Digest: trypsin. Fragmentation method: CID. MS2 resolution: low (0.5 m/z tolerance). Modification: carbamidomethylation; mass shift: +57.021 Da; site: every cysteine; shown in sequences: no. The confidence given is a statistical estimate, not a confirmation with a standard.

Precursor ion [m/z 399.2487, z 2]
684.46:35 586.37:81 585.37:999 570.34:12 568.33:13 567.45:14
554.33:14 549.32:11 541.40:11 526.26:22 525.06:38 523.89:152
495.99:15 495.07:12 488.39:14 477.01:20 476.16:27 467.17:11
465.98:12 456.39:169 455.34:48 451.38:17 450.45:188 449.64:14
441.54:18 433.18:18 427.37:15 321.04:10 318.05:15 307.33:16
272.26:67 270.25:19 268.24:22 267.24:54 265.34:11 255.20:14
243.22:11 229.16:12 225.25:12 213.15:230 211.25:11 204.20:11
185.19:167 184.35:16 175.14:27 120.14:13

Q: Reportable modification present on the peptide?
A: None.

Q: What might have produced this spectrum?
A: IVEIAPR (99%)

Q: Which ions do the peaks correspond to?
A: 585.37 -> y5 | 213.15 -> b2 | 456.39 -> y4 | 185.19 -> a2 | 586.37 -> y5 13C | 272.26 -> y2 | 455.34 -> b4 | 684.46 -> y6 | 175.14 -> y1

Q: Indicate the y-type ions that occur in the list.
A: y1, y2, y4, y5 and y6.

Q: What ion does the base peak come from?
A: The peak at m/z 585.37 is assigned to y5, which represents the last 5 residues (EIAPR), charge 1+.